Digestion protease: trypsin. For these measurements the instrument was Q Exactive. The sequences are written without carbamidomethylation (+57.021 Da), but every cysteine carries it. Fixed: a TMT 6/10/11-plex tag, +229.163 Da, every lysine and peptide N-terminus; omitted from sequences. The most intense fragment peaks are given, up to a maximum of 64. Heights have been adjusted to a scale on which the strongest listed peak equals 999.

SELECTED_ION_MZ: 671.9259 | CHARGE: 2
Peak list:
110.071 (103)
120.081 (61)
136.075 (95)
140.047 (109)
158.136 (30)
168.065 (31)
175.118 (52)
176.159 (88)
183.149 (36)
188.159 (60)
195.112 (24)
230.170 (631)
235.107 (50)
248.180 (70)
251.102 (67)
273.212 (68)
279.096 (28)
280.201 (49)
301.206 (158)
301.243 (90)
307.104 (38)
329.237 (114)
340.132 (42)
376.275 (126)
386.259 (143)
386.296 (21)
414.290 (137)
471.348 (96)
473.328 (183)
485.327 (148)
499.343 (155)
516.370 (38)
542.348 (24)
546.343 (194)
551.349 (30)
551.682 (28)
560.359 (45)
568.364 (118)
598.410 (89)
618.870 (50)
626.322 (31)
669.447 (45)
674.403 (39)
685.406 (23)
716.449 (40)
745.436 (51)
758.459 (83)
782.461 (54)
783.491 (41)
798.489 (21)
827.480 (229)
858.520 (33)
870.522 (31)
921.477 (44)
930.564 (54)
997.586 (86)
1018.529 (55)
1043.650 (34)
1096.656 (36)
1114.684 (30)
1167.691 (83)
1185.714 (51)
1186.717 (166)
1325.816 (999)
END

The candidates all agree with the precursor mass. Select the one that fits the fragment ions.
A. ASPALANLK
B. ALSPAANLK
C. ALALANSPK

Answer: C

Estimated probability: 0.99
Peak assignments: cleaved tag at 230.170, y2 at 473.328, b1 at 301.206, b3 at 485.327, b2 at 414.290, y1 at 376.275, b4 at 598.410, a1 at 273.212, y5 at 745.436, b5 at 669.447, y3 at 560.359, b6 at 783.491, y4 at 674.403, y6 at 858.520, b7 at 870.522, y3-H2O at 542.348, a2 at 386.296